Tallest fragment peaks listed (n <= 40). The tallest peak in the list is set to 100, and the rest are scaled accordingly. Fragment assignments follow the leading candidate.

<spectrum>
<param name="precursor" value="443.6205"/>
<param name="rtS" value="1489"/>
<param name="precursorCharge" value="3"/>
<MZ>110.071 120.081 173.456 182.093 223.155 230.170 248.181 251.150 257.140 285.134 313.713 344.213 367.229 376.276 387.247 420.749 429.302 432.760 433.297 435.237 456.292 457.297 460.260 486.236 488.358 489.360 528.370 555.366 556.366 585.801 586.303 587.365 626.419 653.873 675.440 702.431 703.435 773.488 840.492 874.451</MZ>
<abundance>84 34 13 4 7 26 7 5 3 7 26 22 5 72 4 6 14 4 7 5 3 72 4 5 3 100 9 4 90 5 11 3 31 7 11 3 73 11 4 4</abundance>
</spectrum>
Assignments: 489.360 y(2) | 556.366 b(3) | 110.071 imm H | 703.435 b(4) | 376.276 y(1) | 457.297 b(2) | 120.081 imm F | 626.419 y(3) | 313.713 y(3)^2 | 230.170 cleaved tag | 344.213 b(1) | 429.302 a(2) | 773.488 y(4) | 675.440 a(4) | 528.370 a(3) | 223.155 HL-CO internal | 285.134 FH internal | 420.749 b(5)^2 | 251.150 HL internal | 387.247 y(4)^2 | 840.492 b(5) | 257.140 FH-CO internal
Best match: (+229.16)-NLVFHLK(+229.16)
Chance of being right: 99%
Molecular formula: C58[13C]8H107N13[15N]2O13 | Calculated monoisotopic mass: 1327.8382 Da | Precursor mass error: +1.1 ppm | Backbone bonds with an ion: 6 of 6 | Organism: Homo sapiens | Observed mass: 1327.840 Da | Order taken from the database: none

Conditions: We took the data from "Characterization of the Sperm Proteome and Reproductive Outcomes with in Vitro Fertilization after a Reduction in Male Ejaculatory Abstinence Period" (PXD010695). Source species: Homo sapiens. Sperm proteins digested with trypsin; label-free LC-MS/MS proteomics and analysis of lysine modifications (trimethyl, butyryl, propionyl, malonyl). Recorded for this sample: material: sperm from semen; clinical group: normal. Peptides were produced with trypsin as the protease. Setup: Orbitrap Fusion, HCD.